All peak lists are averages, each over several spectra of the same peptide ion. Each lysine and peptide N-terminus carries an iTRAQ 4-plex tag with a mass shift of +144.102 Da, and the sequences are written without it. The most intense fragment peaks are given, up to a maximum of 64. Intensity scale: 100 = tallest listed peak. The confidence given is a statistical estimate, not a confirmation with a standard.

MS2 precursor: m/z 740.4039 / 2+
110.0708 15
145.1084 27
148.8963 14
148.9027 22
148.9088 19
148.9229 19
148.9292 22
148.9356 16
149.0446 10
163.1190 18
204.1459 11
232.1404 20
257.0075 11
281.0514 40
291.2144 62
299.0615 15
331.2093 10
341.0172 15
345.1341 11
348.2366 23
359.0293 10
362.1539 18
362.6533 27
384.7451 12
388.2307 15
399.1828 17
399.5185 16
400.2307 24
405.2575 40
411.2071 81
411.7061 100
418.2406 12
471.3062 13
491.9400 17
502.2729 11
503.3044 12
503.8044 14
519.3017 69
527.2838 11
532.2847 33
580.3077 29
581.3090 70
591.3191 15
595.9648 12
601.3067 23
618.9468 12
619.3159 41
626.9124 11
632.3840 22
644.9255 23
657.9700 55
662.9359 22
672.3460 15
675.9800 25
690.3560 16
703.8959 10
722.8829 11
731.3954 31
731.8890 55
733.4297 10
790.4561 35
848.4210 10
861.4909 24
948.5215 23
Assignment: SVSNSAGTLNNK (prob. 0.99)
Modifications: only the fixed ones
Calculated monoisotopic mass: 1478.7933 Da
Intensity explained: 42%
Cleavages seen: 11 of 11
Stretches of unproven order: none
Fragment assignments: 145.1084 is whole tag, 204.1459 is a1, 232.1404 is b1, 291.2144 is y1, 331.2093 is b2, 388.2307 is y2-NH3, 400.2307 is b3-H2O, 405.2575 is y2, 418.2406 is b3, 502.2729 is y3-NH3, 519.3017 is y3, 532.2847 is b4, 591.3191 is a5, 601.3067 is b5-H2O, 619.3159 is b5, 632.3840 is y4, 672.3460 is b6-H2O, 690.3560 is b6, 731.3954 is precursor-H2O^2, 731.8890 is precursor-NH3^2, 733.4297 is y5, 790.4561 is y6, 848.4210 is b8, 861.4909 is y7, 948.5215 is y8

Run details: In terms of species, the sample is from Plasmodium falciparum. Tandem mass spectra were obtained by HCD.